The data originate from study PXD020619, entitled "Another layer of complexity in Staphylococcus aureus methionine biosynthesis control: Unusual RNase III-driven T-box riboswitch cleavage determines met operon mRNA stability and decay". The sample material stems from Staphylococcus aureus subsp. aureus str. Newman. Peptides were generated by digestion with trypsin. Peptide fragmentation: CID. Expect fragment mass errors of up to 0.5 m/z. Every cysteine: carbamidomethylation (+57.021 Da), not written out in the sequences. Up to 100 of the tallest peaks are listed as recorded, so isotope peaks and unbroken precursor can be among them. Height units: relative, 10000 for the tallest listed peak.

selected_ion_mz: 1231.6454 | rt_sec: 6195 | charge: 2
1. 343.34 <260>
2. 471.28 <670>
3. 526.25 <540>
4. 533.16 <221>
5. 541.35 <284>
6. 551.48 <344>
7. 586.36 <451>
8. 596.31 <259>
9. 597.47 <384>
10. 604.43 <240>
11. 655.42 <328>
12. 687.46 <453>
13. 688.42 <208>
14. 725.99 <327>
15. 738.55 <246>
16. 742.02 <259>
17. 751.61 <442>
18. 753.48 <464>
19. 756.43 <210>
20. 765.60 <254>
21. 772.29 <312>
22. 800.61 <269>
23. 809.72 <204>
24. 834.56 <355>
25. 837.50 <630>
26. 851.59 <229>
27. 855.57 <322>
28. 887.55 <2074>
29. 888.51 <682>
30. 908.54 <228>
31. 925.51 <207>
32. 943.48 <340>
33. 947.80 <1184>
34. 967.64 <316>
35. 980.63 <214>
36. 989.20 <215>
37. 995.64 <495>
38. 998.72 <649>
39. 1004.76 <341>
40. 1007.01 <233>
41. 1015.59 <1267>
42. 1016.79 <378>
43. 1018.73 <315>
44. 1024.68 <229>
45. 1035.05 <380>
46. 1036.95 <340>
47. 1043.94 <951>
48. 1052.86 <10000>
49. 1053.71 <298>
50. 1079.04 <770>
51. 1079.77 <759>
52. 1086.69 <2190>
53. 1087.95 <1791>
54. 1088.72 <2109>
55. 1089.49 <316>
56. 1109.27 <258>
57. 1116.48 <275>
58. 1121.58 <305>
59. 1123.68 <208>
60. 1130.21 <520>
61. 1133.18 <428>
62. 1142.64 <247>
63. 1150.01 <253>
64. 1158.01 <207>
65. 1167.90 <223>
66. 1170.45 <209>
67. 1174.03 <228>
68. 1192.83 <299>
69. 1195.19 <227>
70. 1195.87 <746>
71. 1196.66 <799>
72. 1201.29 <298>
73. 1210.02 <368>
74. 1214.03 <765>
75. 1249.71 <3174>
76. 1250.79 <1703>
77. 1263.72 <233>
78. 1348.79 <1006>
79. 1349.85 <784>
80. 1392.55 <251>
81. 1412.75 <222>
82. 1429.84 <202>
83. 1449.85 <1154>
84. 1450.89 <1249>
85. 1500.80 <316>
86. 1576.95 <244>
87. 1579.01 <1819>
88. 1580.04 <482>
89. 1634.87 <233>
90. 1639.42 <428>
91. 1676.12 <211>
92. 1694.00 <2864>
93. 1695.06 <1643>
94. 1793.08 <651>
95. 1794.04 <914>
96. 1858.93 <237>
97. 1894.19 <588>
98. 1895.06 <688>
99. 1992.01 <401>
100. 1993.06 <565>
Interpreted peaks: 343.34 = y3+, 471.28 = y4+, 541.35 = a5+, 551.48 = b5-H2O+, 586.36 = y5+, 687.46 = y6+, 688.42 = y6+ isotope, 751.61 = b7-H2O+, 800.61 = y7+, 887.55 = y8+, 888.51 = y8+ isotope, 947.80 = y17++, 1015.59 = y9+, 1016.79 = y9+ isotope, 1052.86 = y19++, 1086.69 = y10+, 1087.95 = y20++, 1249.71 = y11+, 1250.79 = y11+ isotope, 1348.79 = y12+, 1349.85 = y12+ isotope, 1429.84 = b13-H2O+, 1449.85 = y13+, 1450.89 = y13+ isotope, 1579.01 = y14+, 1580.04 = y14+ isotope, 1634.87 = a15+, 1694.00 = y15+, 1695.06 = y15+ isotope, 1793.08 = y16+, 1858.93 = b17-H2O+, 1992.01 = b18+, 1993.06 = b18+ isotope
Matches:
* WTAPLTVDETVYAQSLTDKPVK	0.98
Calculated mass: 2461.2741 Da
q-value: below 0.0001
Source protein: 5-methyltetrahydropteroyltriglutamate--homocysteine methyltransferase (metE, A6QE38)
Protein positions: 517-538
Measured neutral mass: 2461.276 Da